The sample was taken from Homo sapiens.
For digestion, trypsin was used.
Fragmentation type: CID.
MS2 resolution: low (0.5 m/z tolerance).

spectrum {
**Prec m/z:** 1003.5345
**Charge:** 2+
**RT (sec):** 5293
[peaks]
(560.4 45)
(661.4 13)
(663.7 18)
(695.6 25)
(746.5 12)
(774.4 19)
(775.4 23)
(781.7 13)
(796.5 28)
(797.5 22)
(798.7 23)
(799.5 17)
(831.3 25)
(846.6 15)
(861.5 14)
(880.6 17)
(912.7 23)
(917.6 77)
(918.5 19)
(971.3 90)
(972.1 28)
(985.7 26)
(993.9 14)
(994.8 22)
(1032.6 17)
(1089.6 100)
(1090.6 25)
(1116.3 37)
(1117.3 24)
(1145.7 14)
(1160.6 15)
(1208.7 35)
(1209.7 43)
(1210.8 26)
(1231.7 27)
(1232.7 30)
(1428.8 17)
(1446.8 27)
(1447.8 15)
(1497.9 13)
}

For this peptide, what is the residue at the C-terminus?
That is lysine (K).

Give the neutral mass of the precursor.
From (m/z − 1.00728) × 2 we get 2005.054 Da.

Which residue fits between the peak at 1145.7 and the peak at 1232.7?
Gap 87.0: serine (S), residue mass 87.0.

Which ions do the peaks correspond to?
y3 560.4
b4 661.4
a5 746.5
b5 774.4
y5 775.4
y6 846.6
b6 861.5
y7 917.6
y7 isotope 918.5
precursor-H2O^2+ 994.8
y8 1032.6
b8 1089.6
b8 isotope 1090.6
y9 1145.7
b9 1160.6
b10 1231.7
y10 1232.7
b12-H2O 1428.8
b12 1446.8
b12 isotope 1447.8

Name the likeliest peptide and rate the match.
[TMT6plex]-DMQGLSLDAASQPSK[TMT6plex] [0.99]

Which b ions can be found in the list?
b4, b5, b6, b8, b9, b10 and b12.

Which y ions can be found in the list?
y3, y5, y6, y7, y8, y9 and y10.